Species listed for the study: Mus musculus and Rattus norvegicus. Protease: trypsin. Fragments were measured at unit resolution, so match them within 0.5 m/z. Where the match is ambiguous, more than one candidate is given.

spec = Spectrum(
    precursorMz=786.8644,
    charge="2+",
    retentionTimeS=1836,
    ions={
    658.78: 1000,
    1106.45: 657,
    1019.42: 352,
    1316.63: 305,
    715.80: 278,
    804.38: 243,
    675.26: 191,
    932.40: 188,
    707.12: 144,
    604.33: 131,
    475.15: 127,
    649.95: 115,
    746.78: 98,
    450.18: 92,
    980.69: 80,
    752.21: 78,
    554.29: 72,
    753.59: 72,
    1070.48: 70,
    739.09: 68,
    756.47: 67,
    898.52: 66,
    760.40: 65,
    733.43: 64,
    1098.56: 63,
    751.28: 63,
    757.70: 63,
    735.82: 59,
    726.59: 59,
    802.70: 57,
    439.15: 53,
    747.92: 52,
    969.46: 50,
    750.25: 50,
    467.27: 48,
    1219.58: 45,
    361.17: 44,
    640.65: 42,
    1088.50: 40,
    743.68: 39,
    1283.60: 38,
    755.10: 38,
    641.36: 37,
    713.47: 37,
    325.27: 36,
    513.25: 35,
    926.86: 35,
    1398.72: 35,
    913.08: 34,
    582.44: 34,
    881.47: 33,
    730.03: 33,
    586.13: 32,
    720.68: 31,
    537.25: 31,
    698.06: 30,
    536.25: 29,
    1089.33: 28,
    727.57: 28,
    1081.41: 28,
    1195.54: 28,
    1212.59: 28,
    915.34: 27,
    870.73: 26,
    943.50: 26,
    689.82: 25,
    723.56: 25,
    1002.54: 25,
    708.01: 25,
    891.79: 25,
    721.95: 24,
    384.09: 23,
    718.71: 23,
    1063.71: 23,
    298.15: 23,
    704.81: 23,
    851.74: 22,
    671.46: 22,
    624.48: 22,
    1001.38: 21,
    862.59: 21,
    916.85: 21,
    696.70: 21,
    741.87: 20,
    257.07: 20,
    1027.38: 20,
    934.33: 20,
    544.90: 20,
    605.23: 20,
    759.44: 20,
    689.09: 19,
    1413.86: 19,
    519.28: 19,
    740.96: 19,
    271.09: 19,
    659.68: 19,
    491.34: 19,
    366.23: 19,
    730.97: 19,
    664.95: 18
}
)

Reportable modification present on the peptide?
Modifications to report: none.

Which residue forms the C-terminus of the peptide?
R (arginine).

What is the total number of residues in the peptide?
The peptide has 15 residues.

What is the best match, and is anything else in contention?
AANPISSQEAENADR (0.99)

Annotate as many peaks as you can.
ion	m/z
y12++	658.78
y10	1106.45
y9	1019.42
y12	1316.63
y13++	715.80
y7	804.38
y6	675.26
y8	932.40
y5	604.33
y4	475.15
y12-H2O++	649.95
b5-NH3	450.18
b6	554.29
a11	1070.48
b9	898.52
b11	1098.56
b10	969.46
b5	467.27
y11	1219.58
y3	361.17
y10-H2O	1088.50
b13	1283.60
b7	641.36
b14	1398.72
b9-NH3	881.47
b6-NH3	537.25
b6-H2O	536.25
y10-H2O iso1	1089.33
b11-NH3	1081.41
b12-NH3	1195.54
b12	1212.59
y8-NH3	915.34
y9-H2O	1001.38
b3	257.07
y5 iso1	605.23

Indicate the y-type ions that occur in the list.
y3, y4, y5, y6, y7, y8, y9, y10, y11, y12 and y13.